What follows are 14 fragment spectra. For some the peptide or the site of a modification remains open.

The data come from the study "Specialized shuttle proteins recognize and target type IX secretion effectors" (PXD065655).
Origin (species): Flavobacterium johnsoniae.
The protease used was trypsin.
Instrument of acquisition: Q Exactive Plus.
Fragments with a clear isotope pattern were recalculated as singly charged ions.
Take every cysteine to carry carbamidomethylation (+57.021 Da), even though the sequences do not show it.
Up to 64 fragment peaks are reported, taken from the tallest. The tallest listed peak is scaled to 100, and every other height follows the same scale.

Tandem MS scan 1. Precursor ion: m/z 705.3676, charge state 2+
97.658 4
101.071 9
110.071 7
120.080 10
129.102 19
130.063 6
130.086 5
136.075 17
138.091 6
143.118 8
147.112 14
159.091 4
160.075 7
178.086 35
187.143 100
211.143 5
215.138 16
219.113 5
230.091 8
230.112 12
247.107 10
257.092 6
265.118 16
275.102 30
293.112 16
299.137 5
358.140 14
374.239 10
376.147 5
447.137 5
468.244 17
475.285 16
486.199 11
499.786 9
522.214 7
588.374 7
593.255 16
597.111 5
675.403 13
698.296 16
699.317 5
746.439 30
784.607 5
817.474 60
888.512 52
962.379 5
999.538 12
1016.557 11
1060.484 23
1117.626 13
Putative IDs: {"[Acetyl]-YSTQAAASITNIK": 0.85}
What each peak is: 101.07 -> imm. Q | 129.10 -> y1-H2O | 130.09 -> y1-NH3 | 136.08 -> imm. Y | 147.11 -> y1 | 178.09 -> a1 | 187.14 -> int IT-CO | 215.14 -> int IT | 230.11 -> int TQ | 265.12 -> a2 | 275.10 -> b2-H2O | 293.11 -> b2 | 374.24 -> y3 | 376.15 -> b3-H2O | 475.29 -> y4 | 499.79 -> y10-H2O++ | 522.21 -> b4 | 588.37 -> y5 | 593.26 -> b5 | 675.40 -> y6 | 746.44 -> y7 | 817.47 -> y8 | 888.51 -> y9 | 999.54 -> y10-NH3 | 1117.63 -> y11

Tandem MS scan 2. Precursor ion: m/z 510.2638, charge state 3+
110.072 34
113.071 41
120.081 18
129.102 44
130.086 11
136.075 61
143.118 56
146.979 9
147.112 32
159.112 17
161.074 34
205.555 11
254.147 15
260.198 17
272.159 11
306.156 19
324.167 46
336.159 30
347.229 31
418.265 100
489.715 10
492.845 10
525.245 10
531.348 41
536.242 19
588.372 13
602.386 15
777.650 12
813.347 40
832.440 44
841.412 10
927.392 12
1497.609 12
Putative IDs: {"SVHPDYNNAIASLK": 0.99}
What each peak is: 110.07 -> imm. H | 129.10 -> y1-H2O | 130.09 -> y1-NH3 | 136.08 -> imm. Y | 147.11 -> y1 | 159.11 -> a2 | 254.15 -> int IAS-H2O | 260.20 -> y2 | 272.16 -> int IAS | 306.16 -> b3-H2O | 324.17 -> b3 | 347.23 -> y3 | 418.27 -> y4 | 531.35 -> y5 | 536.24 -> b5 | 602.39 -> y6 | 813.35 -> b7 | 927.39 -> b8

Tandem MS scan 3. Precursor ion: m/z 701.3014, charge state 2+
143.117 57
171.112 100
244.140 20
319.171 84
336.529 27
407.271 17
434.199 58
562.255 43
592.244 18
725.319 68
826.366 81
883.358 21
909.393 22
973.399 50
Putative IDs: {"VAEEM[Oxidation]TYQN[Deamidated]GSR": 0.98}
What each peak is: 143.12 -> a2 | 171.11 -> b2 | 244.14 -> y2-H2O | 319.17 -> y3 | 434.20 -> y4 | 562.26 -> y5 | 725.32 -> y6 | 826.37 -> y7 | 973.40 -> y8

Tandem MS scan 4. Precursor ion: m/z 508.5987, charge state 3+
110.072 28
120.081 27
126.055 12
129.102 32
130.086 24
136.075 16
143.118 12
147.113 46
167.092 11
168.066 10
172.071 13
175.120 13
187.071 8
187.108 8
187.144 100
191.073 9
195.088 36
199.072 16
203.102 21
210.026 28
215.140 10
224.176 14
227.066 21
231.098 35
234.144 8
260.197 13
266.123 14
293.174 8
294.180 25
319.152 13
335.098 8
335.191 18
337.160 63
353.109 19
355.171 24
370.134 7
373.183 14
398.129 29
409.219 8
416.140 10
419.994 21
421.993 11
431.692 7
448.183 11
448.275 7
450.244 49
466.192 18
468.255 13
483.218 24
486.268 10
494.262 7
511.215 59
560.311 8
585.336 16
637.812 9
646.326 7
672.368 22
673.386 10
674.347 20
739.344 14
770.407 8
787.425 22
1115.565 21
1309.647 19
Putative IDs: {"TIGHAGSDISHLTSK": 0.99}
What each peak is: 110.07 -> imm. H | 129.10 -> y1-H2O | 130.09 -> y1-NH3 | 147.11 -> y1 | 187.14 -> a2 | 215.14 -> b2 | 234.14 -> y2 | 266.12 -> int GHA | 293.17 -> y5++ | 335.19 -> y3 | 409.22 -> b4 | 448.28 -> y4 | 494.26 -> y9++ | 585.34 -> y5 | 646.33 -> y13-H2O++ | 672.37 -> y6 | 739.34 -> b8 | 1115.57 -> y11 | 1309.65 -> y13

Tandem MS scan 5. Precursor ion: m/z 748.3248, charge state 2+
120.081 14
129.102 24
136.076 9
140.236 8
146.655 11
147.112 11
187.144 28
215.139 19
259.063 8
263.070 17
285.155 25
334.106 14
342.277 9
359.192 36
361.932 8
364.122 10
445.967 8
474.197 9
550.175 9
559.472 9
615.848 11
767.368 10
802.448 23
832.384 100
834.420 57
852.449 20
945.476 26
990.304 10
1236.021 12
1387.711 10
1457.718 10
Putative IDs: {"TDM[Oxidation]DALPNDFPDK isolated at M+1": 0.80}
What each peak is: 120.08 -> imm. F | 129.10 -> y1-H2O | 147.11 -> y1 | 334.11 -> int M[Oxidation]DA | 359.19 -> y3 | 364.12 -> b3 | 474.20 -> int PNDF | 550.18 -> b5 | 832.38 -> y7 | 945.48 -> y8

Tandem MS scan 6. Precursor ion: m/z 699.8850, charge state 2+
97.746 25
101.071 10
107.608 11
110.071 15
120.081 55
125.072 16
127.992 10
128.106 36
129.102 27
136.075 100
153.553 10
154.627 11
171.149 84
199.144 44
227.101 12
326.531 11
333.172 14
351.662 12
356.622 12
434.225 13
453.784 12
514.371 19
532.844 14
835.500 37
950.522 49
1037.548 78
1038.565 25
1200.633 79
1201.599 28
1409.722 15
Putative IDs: {"VVYSN[Deamidated]SAYLLLR": 0.90}
What each peak is: 136.08 -> imm. Y | 171.15 -> a2 | 199.14 -> b2 | 514.37 -> y4 | 835.50 -> y7 | 950.52 -> y8 | 1037.55 -> y9 | 1200.63 -> y10

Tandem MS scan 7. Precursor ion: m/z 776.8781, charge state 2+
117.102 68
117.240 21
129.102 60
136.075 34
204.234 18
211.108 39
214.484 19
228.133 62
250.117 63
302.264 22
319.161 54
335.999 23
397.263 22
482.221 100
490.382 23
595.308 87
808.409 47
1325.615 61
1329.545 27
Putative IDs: {"VQSDESVNVIYN[Deamidated]GK": 0.80}
What each peak is: 129.10 -> y1-H2O | 136.08 -> imm. Y | 211.11 -> b2-NH3 | 228.13 -> b2 | 319.16 -> y3 | 482.22 -> y4 | 595.31 -> y5 | 808.41 -> y7 | 1325.62 -> y12

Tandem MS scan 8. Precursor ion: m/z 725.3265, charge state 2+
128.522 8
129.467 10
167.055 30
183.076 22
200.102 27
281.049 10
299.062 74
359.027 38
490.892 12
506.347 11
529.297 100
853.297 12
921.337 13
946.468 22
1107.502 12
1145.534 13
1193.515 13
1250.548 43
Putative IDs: {"AQGSCGCTVPTSPK": 0.90}
What each peak is: 183.08 -> b2-NH3 | 200.10 -> b2 | 529.30 -> y5 | 921.34 -> b9 | 946.47 -> y9 | 1193.52 -> y11 | 1250.55 -> y12

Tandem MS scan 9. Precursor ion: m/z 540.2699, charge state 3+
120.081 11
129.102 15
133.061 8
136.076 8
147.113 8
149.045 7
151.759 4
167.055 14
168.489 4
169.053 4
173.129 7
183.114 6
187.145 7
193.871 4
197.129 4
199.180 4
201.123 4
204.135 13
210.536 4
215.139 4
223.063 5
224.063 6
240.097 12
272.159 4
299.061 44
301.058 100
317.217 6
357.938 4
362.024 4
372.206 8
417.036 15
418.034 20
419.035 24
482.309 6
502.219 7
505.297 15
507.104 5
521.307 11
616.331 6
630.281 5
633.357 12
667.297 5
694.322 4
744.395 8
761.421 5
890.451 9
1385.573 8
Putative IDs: {"N[Deamidated]GSIEQVEQQSTLGK": 0.90}
What each peak is: 129.10 -> y1-H2O | 147.11 -> y1 | 201.12 -> y4-NH3++ | 204.14 -> y2 | 272.16 -> int TLG | 317.22 -> y3 | 372.21 -> y7-H2O++ | 502.22 -> b5 | 505.30 -> y5 | 616.33 -> y6-NH3 | 630.28 -> b6 | 633.36 -> y6 | 744.40 -> y7-NH3 | 761.42 -> y7 | 890.45 -> y8

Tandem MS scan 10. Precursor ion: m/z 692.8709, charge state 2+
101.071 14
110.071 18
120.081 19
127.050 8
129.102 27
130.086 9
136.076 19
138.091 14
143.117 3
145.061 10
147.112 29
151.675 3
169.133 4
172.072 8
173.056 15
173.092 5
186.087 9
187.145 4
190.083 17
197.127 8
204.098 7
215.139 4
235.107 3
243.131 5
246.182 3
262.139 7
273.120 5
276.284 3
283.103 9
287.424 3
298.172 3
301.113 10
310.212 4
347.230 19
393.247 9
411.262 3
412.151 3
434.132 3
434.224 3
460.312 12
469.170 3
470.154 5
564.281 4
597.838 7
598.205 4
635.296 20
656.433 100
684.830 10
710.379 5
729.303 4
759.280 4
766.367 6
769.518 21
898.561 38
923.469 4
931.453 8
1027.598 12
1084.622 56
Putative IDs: {"N[Deamidated]GQGEEIPVLTVK": 0.98}
What each peak is: 101.07 -> imm. Q | 129.10 -> y1-H2O | 130.09 -> y1-NH3 | 145.06 -> a2 | 147.11 -> y1 | 169.13 -> int PV-CO | 173.06 -> b2 | 186.09 -> int GQ | 187.15 -> int LT-CO | 197.13 -> int PV | 215.14 -> int LT | 246.18 -> y2 | 273.12 -> a3 | 283.10 -> b3-H2O | 301.11 -> b3 | 310.21 -> int IPV | 347.23 -> y3 | 411.26 -> int PVLT | 460.31 -> y4 | 469.17 -> b5-H2O | 470.15 -> b5-NH3 | 597.84 -> y11-H2O++ | 598.21 -> b6-H2O | 656.43 -> y6 | 729.30 -> b7 | 769.52 -> y7 | 898.56 -> y8 | 1027.60 -> y9 | 1084.62 -> y10

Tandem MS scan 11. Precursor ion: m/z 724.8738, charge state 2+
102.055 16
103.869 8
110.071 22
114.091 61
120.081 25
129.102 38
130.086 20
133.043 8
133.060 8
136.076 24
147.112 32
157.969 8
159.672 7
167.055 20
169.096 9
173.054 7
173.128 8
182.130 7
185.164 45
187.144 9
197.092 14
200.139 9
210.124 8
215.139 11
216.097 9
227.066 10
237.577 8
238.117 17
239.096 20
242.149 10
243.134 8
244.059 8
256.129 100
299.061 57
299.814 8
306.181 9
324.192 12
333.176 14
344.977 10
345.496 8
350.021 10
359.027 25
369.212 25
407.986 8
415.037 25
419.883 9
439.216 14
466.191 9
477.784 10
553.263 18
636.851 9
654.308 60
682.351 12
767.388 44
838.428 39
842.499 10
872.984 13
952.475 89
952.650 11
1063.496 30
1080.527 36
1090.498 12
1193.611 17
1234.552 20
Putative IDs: {"[Acetyl]-VNLQNAITNYEK": 0.85}
What each peak is: 102.06 -> imm. E | 114.09 -> a1 | 129.10 -> y1-H2O | 130.09 -> y1-NH3 | 136.08 -> imm. Y | 147.11 -> y1 | 187.14 -> int IT-CO | 215.14 -> int IT | 216.10 -> int TN | 238.12 -> b2-H2O | 242.15 -> int LQ | 256.13 -> b2 | 369.21 -> b3 | 439.22 -> y3 | 553.26 -> y4 | 654.31 -> y5 | 682.35 -> b6 | 767.39 -> y6 | 838.43 -> y7 | 952.48 -> y8 | 1063.50 -> y9-NH3 | 1080.53 -> y9 | 1193.61 -> y10

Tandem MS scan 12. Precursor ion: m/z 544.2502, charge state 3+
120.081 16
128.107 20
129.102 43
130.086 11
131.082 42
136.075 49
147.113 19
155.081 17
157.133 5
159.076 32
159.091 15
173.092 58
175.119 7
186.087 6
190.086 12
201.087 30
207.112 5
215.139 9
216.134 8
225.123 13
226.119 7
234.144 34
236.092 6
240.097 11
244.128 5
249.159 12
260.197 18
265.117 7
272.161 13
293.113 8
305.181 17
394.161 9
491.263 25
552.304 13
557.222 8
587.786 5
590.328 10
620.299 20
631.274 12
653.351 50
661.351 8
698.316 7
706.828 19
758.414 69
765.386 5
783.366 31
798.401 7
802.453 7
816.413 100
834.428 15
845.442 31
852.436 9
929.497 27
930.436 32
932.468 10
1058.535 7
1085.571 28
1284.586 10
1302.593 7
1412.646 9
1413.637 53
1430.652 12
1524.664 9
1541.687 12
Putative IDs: {"AEQEDKFYEWASK": 0.99}
What each peak is: 120.08 -> imm. F | 129.10 -> y1-H2O | 130.09 -> y1-NH3 | 131.08 -> int AS-CO | 136.08 -> imm. Y | 147.11 -> y1 | 159.08 -> int AS | 159.09 -> imm. W | 173.09 -> a2 | 201.09 -> b2 | 216.13 -> y2-H2O | 234.14 -> y2 | 244.13 -> int DK | 265.12 -> int YE-CO | 293.11 -> int YE | 305.18 -> y3 | 491.26 -> y4 | 620.30 -> y5 | 706.83 -> y11-H2O++ | 783.37 -> y6 | 930.44 -> y7 | 1058.54 -> y8 | 1284.59 -> y10-H2O | 1302.59 -> y10 | 1412.65 -> y11-H2O | 1413.64 -> y11-NH3 | 1430.65 -> y11 | 1541.69 -> y12-H2O

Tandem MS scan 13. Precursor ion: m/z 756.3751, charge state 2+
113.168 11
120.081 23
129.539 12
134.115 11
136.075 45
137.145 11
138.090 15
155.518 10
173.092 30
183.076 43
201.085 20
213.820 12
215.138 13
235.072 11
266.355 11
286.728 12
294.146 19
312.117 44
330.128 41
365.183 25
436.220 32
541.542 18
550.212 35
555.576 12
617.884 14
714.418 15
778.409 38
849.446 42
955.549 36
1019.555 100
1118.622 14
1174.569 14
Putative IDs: {"[Acetyl]-ASEYGLATQIAAM[Oxidation]K": 0.90}
What each peak is: 136.08 -> imm. Y | 173.09 -> a2 | 183.08 -> b2-H2O | 201.09 -> b2 | 294.15 -> y2 | 312.12 -> b3-H2O | 330.13 -> b3 | 365.18 -> y3 | 436.22 -> y4 | 550.21 -> b5 | 778.41 -> y7 | 849.45 -> y8 | 955.55 -> y10-CH4SO | 1019.56 -> y10

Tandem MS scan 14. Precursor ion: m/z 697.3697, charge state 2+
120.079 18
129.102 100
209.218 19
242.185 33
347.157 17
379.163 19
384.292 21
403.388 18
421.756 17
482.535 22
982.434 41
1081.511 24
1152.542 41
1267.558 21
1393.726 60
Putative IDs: {"KIAVFSENADTAK": 0.90}
What each peak is: 120.08 -> imm. F | 129.10 -> y1-H2O | 242.19 -> b2 | 982.43 -> y9 | 1081.51 -> y10 | 1152.54 -> y11 | 1393.73 -> precursor